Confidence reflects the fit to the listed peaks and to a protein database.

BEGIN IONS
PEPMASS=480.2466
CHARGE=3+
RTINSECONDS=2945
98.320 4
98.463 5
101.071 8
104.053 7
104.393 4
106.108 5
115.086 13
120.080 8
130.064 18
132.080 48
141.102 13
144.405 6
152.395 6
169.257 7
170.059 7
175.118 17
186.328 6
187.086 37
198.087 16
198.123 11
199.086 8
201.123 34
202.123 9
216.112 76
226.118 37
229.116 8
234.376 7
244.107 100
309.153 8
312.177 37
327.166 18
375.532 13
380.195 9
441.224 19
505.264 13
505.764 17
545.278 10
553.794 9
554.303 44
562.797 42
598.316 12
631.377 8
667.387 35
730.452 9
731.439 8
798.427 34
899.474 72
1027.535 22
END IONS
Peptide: GWAPQTMILEHR
Confidence: 0.99
Mods: none
Formula: C64H99N19O17S
Calculated mass: 1437.7187 Da
Mass error: -0.5 ppm
Matched intensity: 67%
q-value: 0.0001
Order taken from the database: G1-W2
Peak labels: 101.07 [imm(Q)] | 104.05 [imm(M)] | 175.12 [y1] | 198.12 [internal PQ-CO] | 216.11 [a2] | 226.12 [internal PQ] | 244.11 [b2] | 309.15 [internal PQT-H2O] | 312.18 [y2] | 327.17 [internal PQT] | 375.53 [y9^3] | 380.20 [internal LEH] | 441.22 [y3] | 505.26 [y8-H2O^2] | 553.79 [y9-H2O^2] | 554.30 [y4] | 562.80 [y9^2] | 598.32 [y10^2] | 667.39 [y5] | 798.43 [y6] | 899.47 [y7] | 1027.54 [y8]

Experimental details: The sample was prepared from Arabidopsis thaliana. Sample details: material: seedlings; time: 1 week old; genotype: wild type; treatment: GFP-Trap pull-down; extract: GFP-Trap immunoprecipitate, on-bead digest. Proteins were cut into peptides with trypsin. Acquisition: HCD on Orbitrap Eclipse.